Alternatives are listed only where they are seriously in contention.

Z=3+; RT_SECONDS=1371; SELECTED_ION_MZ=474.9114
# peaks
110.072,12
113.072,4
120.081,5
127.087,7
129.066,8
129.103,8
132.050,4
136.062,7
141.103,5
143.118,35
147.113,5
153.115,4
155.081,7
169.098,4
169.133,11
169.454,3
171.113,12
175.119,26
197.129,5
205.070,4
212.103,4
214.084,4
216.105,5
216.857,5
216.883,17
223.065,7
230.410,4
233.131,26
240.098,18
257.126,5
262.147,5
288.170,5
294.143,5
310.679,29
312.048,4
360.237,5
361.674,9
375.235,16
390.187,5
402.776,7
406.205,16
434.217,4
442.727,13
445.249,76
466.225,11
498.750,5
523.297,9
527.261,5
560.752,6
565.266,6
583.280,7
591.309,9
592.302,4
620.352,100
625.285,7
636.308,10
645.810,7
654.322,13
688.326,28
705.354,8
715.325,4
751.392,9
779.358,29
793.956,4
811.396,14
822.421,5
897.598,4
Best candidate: QQIGSSAMPYK[Carbamidomethyl]R, 0.90
Modified residues: carbamidomethylation on K11 | Mass error: +2.7 ppm | Share of listed intensity explained: 30% | Bonds covered: 9 of 11 | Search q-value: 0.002 | Source protein: Adenylosuccinate lyase (ADSL, P30566) | Species: Homo sapiens | Observed mass: 1421.712 Da | Residues whose order the peaks leave open: none
Peak assignments: y1 at 175.119; b2-NH3 at 240.098; b2 at 257.126; y4^2+ at 310.679; y2 at 360.237; y8^2+ at 498.750; y3 at 523.297; y9^2+ at 527.261; b6-H2O at 583.280; y4 at 620.352; b7-H2O at 654.322; y5 at 751.392; y6 at 822.421

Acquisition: Sample species: Homo sapiens. The protease here was trypsin. How were the spectra acquired? On Q Exactive, using HCD.